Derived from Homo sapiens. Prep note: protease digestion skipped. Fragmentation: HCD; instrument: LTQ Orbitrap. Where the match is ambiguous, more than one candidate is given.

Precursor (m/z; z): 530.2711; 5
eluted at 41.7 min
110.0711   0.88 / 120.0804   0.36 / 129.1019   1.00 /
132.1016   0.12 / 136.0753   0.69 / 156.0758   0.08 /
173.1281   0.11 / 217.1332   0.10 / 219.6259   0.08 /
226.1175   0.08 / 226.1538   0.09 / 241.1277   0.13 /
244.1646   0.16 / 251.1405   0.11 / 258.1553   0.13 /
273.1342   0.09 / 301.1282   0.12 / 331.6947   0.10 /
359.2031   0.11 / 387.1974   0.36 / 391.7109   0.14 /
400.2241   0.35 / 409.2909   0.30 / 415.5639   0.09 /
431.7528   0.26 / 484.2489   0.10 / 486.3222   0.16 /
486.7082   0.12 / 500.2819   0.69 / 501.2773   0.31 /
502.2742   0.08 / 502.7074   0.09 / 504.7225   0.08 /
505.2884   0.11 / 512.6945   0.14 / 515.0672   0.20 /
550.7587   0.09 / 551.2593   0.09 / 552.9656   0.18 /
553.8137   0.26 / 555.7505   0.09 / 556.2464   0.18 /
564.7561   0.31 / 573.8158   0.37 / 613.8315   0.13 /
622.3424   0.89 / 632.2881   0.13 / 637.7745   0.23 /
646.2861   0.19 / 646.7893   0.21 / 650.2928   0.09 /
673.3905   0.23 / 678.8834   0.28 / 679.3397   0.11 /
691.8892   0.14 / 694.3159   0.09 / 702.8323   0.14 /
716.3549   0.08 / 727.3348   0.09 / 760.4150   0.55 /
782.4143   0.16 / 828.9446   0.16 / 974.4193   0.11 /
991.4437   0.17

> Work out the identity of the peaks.
156.08 y1 +H, 400.22 y6++, 500.28 y8++ +SL, 573.82 y9++ +F, 622.34 y10++ +P, 678.88 y11++ +L, 760.42 y12++ +Y, 828.94 y13++ +H, 552.97 y13+++, 679.34 y16+++ +DTY, 258.16 b2 +TR, 387.20 b3 +E, 484.25 b4 +P, 727.33 b6 +QD, 991.44 b8 +TY, 564.76 b9++ +H, 646.29 b10++ +Y, 702.83 b11++ +L, 782.41 y6-NH3, 391.71 y6-NH3++, 613.83 y10-NH3++, 241.13 b2-NH3, 974.42 b8-NH3, 555.75 b9-H2O++, 556.25 b9-NH3++, 637.77 b10-NH3++, 694.32 b11-NH3++, 359.20 a3, 226.12 internal PQ, 273.13 internal YH-CO, 301.13 internal YH, 110.07 imm H, 120.08 imm F, 136.08 imm Y, 646.79 b10++ M+1

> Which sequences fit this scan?
TREPQDTYHYLPFSLPHRRPH (confident)

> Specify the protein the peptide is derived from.
Clusterin (CLU, P10909), residues 197 to 217.

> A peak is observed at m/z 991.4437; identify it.
m/z 991.4437 represents b8, namely the first 8 residues (TREPQDTY), charge 1+.